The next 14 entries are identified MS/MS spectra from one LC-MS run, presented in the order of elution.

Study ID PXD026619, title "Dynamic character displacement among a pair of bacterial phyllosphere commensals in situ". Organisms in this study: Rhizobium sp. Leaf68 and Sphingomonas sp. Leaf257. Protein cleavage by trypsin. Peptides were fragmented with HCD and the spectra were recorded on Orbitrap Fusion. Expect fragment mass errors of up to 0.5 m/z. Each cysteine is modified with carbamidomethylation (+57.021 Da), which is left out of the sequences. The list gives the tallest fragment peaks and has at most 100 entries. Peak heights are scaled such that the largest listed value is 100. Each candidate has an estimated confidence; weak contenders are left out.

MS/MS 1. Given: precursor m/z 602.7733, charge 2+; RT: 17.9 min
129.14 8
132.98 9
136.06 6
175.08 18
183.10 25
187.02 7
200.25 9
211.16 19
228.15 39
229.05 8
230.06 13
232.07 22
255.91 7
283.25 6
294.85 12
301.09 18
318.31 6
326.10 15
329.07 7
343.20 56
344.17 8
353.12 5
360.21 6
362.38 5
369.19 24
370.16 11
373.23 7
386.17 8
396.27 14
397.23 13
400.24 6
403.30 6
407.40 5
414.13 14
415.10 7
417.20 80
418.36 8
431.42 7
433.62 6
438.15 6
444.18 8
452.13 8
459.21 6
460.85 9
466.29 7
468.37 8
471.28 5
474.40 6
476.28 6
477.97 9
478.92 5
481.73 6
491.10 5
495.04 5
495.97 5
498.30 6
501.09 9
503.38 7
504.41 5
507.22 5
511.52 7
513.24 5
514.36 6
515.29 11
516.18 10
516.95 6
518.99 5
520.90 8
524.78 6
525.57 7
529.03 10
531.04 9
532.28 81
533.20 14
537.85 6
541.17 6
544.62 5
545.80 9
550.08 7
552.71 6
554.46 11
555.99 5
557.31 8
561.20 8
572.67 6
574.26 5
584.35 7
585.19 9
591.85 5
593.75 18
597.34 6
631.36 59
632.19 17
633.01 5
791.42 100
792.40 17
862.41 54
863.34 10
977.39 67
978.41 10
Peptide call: LNDACVDGQGR
Assignment confidence: 0.99
Other candidates: none found
Calculated monoisotopic mass: 1203.5302 Da
From protein: SMP-30/gluconolactonase/LRE family protein (N4G62_05140, A0ABU5LNX9)
Measured neutral mass: 1203.532 Da
Assignments: 175.08: y1, 200.25: a2, 211.16: b2-NH3, 228.15: b2, 232.07: y2, 326.10: b3-NH3, 343.20: b3, 360.21: y3, 386.17: a4, 396.27: b4-H2O or y7^2+, 400.24: y4-NH3, 414.13: b4, 417.20: y4, 418.36: y4 isotope, 532.28: y5, 533.20: y5 isotope, 557.31: b5-NH3, 574.26: b5, 593.75: parent-H2O^2+, 631.36: y6, 632.19: y6 isotope, 791.42: y7, 792.40: y7 isotope, 862.41: y8, 863.34: y8 isotope, 977.39: y9, 978.41: y9 isotope

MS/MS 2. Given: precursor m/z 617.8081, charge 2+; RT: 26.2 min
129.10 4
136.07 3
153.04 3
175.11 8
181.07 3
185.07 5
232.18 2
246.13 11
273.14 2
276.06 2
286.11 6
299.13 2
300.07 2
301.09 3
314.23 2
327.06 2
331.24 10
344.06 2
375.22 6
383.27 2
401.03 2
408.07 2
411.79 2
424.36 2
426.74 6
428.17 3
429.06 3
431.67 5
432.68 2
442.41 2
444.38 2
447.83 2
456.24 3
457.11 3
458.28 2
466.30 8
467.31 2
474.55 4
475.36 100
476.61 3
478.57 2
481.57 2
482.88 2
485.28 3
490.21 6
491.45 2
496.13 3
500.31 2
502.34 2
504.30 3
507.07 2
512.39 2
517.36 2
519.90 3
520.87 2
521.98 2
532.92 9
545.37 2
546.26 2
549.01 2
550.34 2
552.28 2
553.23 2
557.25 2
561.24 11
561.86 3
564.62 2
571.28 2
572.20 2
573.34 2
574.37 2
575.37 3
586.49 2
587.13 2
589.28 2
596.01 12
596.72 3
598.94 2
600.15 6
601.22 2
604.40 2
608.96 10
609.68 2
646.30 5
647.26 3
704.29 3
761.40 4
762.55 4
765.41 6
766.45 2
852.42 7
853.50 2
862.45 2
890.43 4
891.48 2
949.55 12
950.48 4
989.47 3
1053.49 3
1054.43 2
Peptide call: IGDPSFKDEAR
Assignment confidence: 0.99
Other candidates: none found
Calculated monoisotopic mass: 1233.5990 Da
Measured neutral mass: 1233.602 Da
Assignments: 153.04: b2-H2O, 175.11: y1, 246.13: y2, 286.11: b3, 375.22: y3, 426.74: y7^2+, 466.30: y8-H2O^2+, 475.36: y8^2+, 490.21: y4, 532.92: y9^2+, 561.24: y10^2+, 589.28: a6, 608.96: parent-H2O^2+, 765.41: y6, 766.45: y6 isotope, 852.42: y7, 853.50: y7 isotope, 949.55: y8, 950.48: y8 isotope, 989.47: b9

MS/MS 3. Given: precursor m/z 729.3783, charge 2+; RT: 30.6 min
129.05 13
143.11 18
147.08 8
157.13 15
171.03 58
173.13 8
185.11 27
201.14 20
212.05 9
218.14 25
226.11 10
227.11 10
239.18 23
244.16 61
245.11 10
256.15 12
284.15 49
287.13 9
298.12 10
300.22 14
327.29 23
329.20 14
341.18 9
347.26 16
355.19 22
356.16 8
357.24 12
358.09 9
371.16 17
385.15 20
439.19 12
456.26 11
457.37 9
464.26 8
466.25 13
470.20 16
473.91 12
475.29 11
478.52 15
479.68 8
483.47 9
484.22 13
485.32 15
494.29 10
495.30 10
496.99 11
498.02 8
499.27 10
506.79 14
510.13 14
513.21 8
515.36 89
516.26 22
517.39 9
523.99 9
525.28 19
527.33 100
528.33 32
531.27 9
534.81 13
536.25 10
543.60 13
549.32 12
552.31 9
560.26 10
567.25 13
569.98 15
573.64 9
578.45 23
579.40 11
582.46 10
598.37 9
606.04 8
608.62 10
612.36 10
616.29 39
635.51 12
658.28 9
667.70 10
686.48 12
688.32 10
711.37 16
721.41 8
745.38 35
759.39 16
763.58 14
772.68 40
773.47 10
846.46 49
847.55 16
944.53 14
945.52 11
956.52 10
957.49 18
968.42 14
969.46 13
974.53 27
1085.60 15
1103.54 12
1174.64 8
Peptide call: VAIAEQTETPAEAK
Assignment confidence: 0.99
Other candidates: none found
Calculated monoisotopic mass: 1456.7409 Da
Measured neutral mass: 1456.742 Da
Assignments: 129.05: y1-H2O, 143.11: a2, 147.08: y1, 171.03: b2, 201.14: y2-NH3, 218.14: y2, 256.15: a3, 284.15: b3, 329.20: y3-H2O, 347.26: y3, 355.19: b4, 456.26: a5, 466.25: b5-H2O, 484.22: b5, 515.36: y5, 516.26: y5 isotope, 552.31: y10^2+, 612.36: b6, 616.29: y6, 745.38: y7, 846.46: y8, 847.55: y8 isotope, 957.49: y9-NH3, 974.53: y9, 1103.54: y10, 1174.64: y11

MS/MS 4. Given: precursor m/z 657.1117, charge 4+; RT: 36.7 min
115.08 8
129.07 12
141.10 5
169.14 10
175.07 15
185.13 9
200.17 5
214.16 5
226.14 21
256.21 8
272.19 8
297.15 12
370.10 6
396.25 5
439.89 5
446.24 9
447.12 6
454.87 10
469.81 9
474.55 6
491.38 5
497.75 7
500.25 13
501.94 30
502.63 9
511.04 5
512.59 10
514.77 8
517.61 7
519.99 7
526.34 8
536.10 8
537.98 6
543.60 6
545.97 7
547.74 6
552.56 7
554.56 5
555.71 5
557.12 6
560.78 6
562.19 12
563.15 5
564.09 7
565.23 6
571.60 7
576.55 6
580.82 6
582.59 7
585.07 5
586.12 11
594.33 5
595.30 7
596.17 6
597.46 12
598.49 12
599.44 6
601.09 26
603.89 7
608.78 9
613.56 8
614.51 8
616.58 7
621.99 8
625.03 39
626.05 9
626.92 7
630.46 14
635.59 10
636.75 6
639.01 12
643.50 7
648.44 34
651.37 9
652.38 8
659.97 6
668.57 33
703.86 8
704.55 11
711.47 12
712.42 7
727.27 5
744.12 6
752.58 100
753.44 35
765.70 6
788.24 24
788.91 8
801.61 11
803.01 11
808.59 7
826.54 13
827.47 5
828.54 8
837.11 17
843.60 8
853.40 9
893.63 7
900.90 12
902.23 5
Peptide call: AAAIKGQVSPQAPASPGAPAQEPGIRR
Assignment confidence: 0.99
Other candidates: none found
Calculated monoisotopic mass: 2624.4147 Da
From protein: phospholipase C (N4G62_12445, A0ABU5LSC3)
Measured neutral mass: 2624.418 Da
Assignments: 115.08: a2, 175.07: y1, 214.16: b3, 446.24: y13^3+, 469.81: y14^3+, 512.59: y9^2+ or b6, 526.34: b11^2+, 562.19: b12^2+, 625.03: y12^2+, 668.57: y13^2+, 711.47: a8, 752.58: y15^2+, 788.24: y16^2+, 826.54: b9, 827.47: b9 isotope, 900.90: y18^2+

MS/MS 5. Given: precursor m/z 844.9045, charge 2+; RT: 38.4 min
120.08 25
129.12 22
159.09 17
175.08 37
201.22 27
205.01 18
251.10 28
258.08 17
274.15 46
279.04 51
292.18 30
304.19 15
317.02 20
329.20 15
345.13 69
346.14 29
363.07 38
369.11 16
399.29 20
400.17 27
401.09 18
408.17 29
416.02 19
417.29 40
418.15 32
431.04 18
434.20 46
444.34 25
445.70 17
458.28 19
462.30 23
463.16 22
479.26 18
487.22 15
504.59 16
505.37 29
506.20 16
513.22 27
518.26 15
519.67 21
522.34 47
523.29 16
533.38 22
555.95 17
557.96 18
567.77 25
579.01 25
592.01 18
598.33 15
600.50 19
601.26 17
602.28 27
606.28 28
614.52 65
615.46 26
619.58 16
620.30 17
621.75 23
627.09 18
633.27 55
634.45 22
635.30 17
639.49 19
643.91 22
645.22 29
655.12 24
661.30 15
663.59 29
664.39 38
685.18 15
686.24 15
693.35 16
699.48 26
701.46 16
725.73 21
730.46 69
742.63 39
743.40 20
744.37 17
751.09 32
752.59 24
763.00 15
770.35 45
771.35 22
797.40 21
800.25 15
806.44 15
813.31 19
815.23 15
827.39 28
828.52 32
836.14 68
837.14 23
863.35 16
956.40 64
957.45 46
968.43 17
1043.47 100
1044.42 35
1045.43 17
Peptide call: GFSAVALSGEHSQNER
Assignment confidence: 0.99
Other candidates: none found
Calculated monoisotopic mass: 1687.7914 Da
Measured neutral mass: 1687.794 Da
Assignments: 120.08: imm. F, 175.08: y1, 205.01: b2, 274.15: b3-H2O, 292.18: b3, 304.19: y2, 345.13: b4-H2O, 363.07: b4, 400.17: y3-H2O, 434.20: a5, 462.30: b5, 522.34: y9^2+, 533.38: b6, 614.52: y11^2+, 633.27: y5, 634.45: y5 isotope, 699.48: y13^2+, 770.35: y6, 771.35: y6 isotope, 836.14: parent-H2O^2+, 956.40: y8, 957.45: y8 isotope, 1043.47: y9, 1044.42: y9 isotope

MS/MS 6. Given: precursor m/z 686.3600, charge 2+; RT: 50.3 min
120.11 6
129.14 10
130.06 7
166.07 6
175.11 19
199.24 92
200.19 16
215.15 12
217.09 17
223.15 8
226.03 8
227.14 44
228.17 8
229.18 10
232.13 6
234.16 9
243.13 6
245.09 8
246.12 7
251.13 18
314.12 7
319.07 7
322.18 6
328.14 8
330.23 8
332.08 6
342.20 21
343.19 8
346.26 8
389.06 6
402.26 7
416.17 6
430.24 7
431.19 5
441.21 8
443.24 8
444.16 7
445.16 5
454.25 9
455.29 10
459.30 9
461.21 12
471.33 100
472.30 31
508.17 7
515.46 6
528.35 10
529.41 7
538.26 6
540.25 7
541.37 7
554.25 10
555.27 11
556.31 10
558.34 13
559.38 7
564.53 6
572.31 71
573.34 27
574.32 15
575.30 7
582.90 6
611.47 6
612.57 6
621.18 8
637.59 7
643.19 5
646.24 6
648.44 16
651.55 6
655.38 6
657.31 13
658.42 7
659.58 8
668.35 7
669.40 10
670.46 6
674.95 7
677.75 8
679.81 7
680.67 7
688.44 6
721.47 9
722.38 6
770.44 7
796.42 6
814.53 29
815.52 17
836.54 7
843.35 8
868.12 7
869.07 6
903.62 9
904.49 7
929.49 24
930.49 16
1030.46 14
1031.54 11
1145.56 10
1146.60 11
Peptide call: ILDTDELTPQAR
Assignment confidence: 0.99
Other candidates: none found
Calculated monoisotopic mass: 1370.7042 Da
Measured neutral mass: 1370.705 Da
Assignments: 175.11: y1, 199.24: a2, 227.14: b2, 229.18: y2-NH3, 246.12: y2, 314.12: a3, 342.20: b3, 443.24: b4, 454.25: y4-NH3, 471.33: y4, 472.30: y4 isotope, 540.25: b5-H2O, 554.25: y5-H2O, 555.27: y5-NH3, 558.34: b5, 572.31: y5, 573.34: y5 isotope, 668.35: y6-NH3, 669.40: b6-H2O, 796.42: y7-H2O, 814.53: y7, 815.52: y7 isotope, 929.49: y8, 930.49: y8 isotope, 1030.46: y9, 1031.54: y9 isotope, 1145.56: y10

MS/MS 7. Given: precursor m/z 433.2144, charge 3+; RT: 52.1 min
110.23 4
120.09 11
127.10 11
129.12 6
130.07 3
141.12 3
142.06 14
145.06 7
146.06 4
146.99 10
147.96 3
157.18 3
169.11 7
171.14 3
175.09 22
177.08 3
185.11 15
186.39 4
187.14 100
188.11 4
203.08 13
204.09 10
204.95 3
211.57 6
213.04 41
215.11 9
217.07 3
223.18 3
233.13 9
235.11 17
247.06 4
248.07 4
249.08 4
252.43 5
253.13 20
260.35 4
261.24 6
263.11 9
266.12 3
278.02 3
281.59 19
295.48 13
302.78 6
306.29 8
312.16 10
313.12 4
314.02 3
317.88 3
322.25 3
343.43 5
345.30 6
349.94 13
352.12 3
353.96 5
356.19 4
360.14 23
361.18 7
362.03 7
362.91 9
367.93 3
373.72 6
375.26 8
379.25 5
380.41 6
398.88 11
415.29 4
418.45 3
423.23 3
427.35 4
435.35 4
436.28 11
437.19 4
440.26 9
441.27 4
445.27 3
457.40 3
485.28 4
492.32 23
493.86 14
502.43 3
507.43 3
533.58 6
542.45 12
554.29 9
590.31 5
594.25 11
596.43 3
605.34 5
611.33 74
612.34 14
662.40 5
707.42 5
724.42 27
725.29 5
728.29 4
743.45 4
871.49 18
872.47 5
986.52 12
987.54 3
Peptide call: DVPDFLNGQHR
Assignment confidence: 0.99
Other candidates: none found
Calculated monoisotopic mass: 1296.6211 Da
From protein: DUF885 family protein (N4G62_18025, A0ABU5LVG9)
Measured neutral mass: 1296.621 Da
Assignments: 120.09: imm. F, 175.09: y1, 187.14: a2, 215.11: b2, 306.29: y5^2+, 312.16: y2 or b3, 362.91: y6^2+, 423.23: y3-NH3, 436.28: y7^2+, 440.26: y3, 493.86: y8^2+ or b9^2+, 542.45: y9^2+, 611.33: y5, 612.34: y5 isotope, 724.42: y6, 725.29: y6 isotope, 871.49: y7, 872.47: y7 isotope, 986.52: y8 or b9

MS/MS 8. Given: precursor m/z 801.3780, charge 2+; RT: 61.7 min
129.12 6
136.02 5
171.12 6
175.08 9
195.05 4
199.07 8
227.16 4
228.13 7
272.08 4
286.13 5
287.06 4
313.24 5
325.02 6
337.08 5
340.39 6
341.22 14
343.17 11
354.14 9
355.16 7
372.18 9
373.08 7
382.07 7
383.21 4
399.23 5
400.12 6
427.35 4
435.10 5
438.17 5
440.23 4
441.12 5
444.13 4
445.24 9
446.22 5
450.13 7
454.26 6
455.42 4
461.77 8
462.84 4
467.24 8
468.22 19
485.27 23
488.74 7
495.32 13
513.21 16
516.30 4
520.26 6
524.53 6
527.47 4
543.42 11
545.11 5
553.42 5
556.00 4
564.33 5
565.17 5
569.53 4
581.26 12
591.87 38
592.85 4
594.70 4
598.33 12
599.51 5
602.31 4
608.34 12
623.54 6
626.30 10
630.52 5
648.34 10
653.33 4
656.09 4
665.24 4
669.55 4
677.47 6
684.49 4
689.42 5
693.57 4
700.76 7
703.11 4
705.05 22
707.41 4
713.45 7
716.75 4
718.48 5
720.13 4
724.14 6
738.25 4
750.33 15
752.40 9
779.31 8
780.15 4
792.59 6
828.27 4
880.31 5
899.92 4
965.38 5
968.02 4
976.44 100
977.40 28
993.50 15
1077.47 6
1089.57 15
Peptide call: LGDGGLLPEGEEMER
Assignment confidence: 0.99
Other candidates: none found
Calculated monoisotopic mass: 1600.7403 Da
From protein: Ribonuclease R (rnr, A0ABU5LUE4)
Measured neutral mass: 1600.741 Da
Assignments: 171.12: b2, 175.08: y1, 343.17: b4, 372.18: a5, 400.12: b5, 435.10: y3, 485.27: a6, 495.32: b6-H2O, 513.21: b6, 564.33: y4, 598.33: a7, 608.34: b7-H2O, 626.30: b7, 750.33: y6, 976.44: y8, 977.40: y8 isotope, 1089.57: y9

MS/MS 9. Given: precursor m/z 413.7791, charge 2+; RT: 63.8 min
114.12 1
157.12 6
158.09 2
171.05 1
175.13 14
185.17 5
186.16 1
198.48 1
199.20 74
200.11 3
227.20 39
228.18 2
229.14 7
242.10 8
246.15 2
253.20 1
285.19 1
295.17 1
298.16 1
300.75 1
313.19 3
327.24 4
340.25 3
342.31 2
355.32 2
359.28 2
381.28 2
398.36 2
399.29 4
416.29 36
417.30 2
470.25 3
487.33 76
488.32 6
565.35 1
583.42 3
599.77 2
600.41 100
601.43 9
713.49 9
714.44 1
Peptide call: LLIAGLAR
Assignment confidence: 0.99
Other candidates: none found
Calculated monoisotopic mass: 825.5436 Da
Measured neutral mass: 825.544 Da
Assignments: 157.12: y1-H2O, 175.13: y1, 199.20: a2, 227.20: b2, 229.14: y2-NH3, 246.15: y2, 340.25: b3, 342.31: y3-NH3, 359.28: y3, 399.29: y4-NH3, 416.29: y4, 417.30: y4 isotope, 470.25: y5-NH3, 487.33: y5, 488.32: y5 isotope, 583.42: y6-NH3, 600.41: y6, 601.43: y6 isotope, 713.49: y7, 714.44: y7 isotope

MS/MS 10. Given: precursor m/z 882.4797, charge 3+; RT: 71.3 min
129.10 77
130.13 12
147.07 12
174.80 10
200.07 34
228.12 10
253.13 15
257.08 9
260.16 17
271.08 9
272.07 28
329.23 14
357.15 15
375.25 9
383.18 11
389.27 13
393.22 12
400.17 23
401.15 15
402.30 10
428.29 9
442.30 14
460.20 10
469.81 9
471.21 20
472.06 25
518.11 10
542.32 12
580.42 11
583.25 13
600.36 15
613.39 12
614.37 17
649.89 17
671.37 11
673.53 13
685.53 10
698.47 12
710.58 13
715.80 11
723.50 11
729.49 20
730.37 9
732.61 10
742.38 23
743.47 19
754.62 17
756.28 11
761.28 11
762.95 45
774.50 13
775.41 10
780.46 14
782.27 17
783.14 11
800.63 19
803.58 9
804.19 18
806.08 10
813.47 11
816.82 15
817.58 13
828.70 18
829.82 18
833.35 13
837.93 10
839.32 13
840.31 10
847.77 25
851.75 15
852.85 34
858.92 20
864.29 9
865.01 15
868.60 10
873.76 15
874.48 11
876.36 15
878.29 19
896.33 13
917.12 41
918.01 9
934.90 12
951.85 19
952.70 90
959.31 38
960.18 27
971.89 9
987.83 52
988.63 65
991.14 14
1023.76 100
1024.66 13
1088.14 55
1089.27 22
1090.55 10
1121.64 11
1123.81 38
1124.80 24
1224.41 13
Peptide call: AKAEAEAAAEAAAAAARPPVVPTAAELK
Assignment confidence: 0.99
Other candidates: none found
Calculated monoisotopic mass: 2644.4184 Da
From protein: DUF6481 family protein (N4G62_06455, A0ABU5LNZ6)
Measured neutral mass: 2644.417 Da
Assignments: 129.10: y1-H2O, 147.07: y1, 200.07: b2, 253.13: b3-H2O, 260.16: y2, 271.08: b3, 383.18: b4-NH3, 389.27: y3, 400.17: b4, 460.20: y4, 471.21: b5, 583.25: b6-NH3, 671.37: b7, 710.58: y14^2+, 729.49: y7 or b24^3+, 742.38: b8, 762.95: b17^2+, 852.85: y18^2+, 917.12: y19^2+, 952.70: y20^2+, 959.31: b21^2+, 987.83: y21^2+, 1023.76: y22^2+, 1088.14: y23^2+, 1121.64: y11, 1123.81: y24^2+

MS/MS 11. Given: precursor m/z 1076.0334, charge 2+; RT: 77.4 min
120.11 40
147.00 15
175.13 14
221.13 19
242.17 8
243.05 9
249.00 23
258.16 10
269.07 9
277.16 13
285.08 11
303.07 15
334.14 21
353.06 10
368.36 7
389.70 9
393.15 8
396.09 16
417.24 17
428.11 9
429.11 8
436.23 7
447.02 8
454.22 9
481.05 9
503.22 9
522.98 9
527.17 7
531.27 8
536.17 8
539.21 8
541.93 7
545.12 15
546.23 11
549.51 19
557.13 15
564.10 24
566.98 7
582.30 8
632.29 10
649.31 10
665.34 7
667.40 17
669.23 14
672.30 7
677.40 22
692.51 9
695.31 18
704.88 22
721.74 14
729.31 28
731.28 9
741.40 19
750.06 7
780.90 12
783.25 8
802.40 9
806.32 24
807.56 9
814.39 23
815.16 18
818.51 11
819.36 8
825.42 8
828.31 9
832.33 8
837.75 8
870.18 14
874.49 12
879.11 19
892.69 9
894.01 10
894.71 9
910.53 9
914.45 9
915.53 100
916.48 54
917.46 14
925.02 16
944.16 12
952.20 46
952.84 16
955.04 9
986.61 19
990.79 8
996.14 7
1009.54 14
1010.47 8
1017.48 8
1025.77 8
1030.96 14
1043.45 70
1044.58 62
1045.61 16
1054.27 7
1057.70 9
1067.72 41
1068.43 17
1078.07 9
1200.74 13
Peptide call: TFFEGLEQGVGAPSWQNKR
Assignment confidence: 0.99
Other candidates: none found
Calculated monoisotopic mass: 2150.0545 Da
Measured neutral mass: 2150.052 Da
Assignments: 120.11: imm. F, 175.13: y1, 221.13: a2, 249.00: b2, 285.08: y2-H2O, 303.07: y2, 368.36: a3, 396.09: b3, 417.24: y3, 527.17: y4-H2O, 545.12: y4, 564.10: b5-H2O, 582.30: b5, 667.40: a6, 677.40: b6-H2O, 695.31: b6, 731.28: y5, 806.32: b7-H2O, 818.51: y6, 915.53: y7, 916.48: y7 isotope, 952.20: y17^2+ or b8, 986.61: y8, 1009.54: b9, 1010.47: b9 isotope, 1043.45: y9

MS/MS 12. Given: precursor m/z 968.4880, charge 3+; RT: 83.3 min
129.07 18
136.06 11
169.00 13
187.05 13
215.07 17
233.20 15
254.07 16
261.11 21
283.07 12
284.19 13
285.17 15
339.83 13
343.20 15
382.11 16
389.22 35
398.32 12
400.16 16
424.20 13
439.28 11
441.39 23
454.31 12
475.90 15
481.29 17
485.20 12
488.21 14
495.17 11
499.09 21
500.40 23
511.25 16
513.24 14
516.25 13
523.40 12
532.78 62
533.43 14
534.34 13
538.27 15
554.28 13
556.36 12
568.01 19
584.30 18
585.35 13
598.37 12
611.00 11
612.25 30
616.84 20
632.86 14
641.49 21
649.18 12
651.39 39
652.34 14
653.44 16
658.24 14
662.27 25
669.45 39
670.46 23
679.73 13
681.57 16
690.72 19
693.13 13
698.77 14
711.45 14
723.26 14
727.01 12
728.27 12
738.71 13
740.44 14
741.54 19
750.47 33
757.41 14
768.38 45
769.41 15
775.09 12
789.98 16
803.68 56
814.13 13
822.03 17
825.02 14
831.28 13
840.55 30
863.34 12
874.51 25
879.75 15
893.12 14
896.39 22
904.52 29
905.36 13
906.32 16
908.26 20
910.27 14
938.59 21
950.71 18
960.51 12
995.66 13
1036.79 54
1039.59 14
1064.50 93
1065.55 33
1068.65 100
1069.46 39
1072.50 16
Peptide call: VDLGGGLGVPYKPGDVM[+15.9949]PAPAAYGEMVAR
Assignment confidence: 0.98
Other candidates: none found
Calculated monoisotopic mass: 2902.4357 Da
From protein: Diaminopimelate decarboxylase (lysA, A0A147HWL6)
Measured neutral mass: 2902.442 Da
Assignments: 136.06: imm. Y, 187.05: a2, 215.07: b2, 424.20: b5-H2O, 532.78: y10^2+, 612.25: b7, 651.39: b8-H2O, 652.34: b8-H2O isotope, 662.27: y6, 669.45: b8, 750.47: b9-H2O, 768.38: b9, 769.41: b9 isotope, 874.51: y17^2+, 896.39: y8, 938.59: y18^2+, 1064.50: y10, 1065.55: y10 isotope, 1068.65: y20^2+

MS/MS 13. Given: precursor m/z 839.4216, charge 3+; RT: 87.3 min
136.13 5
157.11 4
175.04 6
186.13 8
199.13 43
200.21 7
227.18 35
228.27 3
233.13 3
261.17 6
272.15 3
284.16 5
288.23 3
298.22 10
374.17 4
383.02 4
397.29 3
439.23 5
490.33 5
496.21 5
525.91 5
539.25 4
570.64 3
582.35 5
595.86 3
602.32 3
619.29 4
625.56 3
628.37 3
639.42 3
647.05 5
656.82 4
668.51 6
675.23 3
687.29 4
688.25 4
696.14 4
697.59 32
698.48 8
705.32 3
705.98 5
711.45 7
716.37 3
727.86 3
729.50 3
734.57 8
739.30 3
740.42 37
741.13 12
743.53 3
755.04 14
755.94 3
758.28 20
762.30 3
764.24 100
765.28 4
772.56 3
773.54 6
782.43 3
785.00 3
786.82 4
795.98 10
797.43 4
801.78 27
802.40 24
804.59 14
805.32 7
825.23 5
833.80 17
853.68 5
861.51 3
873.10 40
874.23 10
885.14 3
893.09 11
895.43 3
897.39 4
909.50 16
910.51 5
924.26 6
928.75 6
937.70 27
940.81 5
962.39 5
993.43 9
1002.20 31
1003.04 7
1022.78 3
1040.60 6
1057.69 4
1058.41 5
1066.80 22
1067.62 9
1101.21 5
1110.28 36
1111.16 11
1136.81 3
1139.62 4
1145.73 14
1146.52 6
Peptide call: ILASEEEHVDTLERQFEMIAR
Assignment confidence: 0.99
Other candidates: none found
Calculated monoisotopic mass: 2515.2377 Da
From protein: Bacterioferritin (bfr, A0ABU5LL74)
Measured neutral mass: 2515.243 Da
Assignments: 175.04: y1, 199.13: a2, 227.18: b2, 298.22: b3, 490.33: y4, 619.29: y5, 697.59: y11^2+, 740.42: y18^3+, 755.04: y12^2+, 764.24: y19^3+, 801.78: y20^3+, 804.59: y13^2+, 833.80: parent-H2O^3+, 873.10: y14^2+, 909.50: b8, 910.51: b8 isotope, 937.70: y15^2+, 993.43: y16-NH3^2+ or y16-H2O^2+, 1002.20: y16^2+, 1066.80: y17^2+, 1110.28: y18^2+, 1145.73: y19^2+

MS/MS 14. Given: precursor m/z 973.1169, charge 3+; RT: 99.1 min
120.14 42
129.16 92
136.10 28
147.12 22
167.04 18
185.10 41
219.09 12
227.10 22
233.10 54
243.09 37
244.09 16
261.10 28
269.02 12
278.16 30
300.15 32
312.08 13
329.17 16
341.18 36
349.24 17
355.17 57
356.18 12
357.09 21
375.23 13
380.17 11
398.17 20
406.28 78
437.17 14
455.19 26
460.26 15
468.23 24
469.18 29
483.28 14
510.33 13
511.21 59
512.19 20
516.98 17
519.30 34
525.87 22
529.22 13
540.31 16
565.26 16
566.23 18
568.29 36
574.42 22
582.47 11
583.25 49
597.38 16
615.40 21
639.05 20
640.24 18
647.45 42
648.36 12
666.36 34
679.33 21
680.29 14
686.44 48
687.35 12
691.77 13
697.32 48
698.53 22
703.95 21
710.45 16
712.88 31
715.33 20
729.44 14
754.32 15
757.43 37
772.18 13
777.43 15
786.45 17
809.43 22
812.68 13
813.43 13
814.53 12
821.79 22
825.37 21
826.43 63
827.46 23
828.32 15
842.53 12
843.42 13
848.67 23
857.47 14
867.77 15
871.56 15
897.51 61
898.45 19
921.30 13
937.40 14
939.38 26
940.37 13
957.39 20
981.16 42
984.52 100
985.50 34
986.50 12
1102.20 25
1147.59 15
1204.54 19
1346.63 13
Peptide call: EMGGPGGEGANPEKLFAAGYSACFLGAMK
Assignment confidence: 0.99
Other candidates: none found
Calculated monoisotopic mass: 2916.3245 Da
Measured neutral mass: 2916.329 Da
Assignments: 120.14: imm. F, 129.16: y1-H2O, 136.10: imm. Y, 147.12: y1, 233.10: a2, 243.09: b2-H2O, 261.10: b2, 278.16: y2, 300.15: b3-H2O, 349.24: y3, 375.23: b4, 406.28: y4, 511.21: b6-H2O, 512.19: b6-H2O isotope, 519.30: y5, 529.22: b6, 568.29: b7-H2O, 574.42: y10^2+, 647.45: b14-H2O^2+, 666.36: y6, 697.32: b8-H2O, 703.95: b15-H2O^2+, 712.88: b15^2+, 715.33: b8, 754.32: b9-H2O, 786.45: b16^2+, 809.43: y7-NH3, 825.37: b10-H2O, 826.43: y7, 827.46: y7 isotope, 843.42: b10, 848.67: b18-H2O^2+ or y25^3+, 857.47: b18^2+, 867.77: y26^3+ or y16^2+, 897.51: y8, 898.45: y8 isotope, 939.38: b11-H2O, 957.39: b11, 981.16: y18^2+, 984.52: y9, 985.50: y9 isotope, 1102.20: y21^2+, 1147.59: y10, 1204.54: y11, 1346.63: y13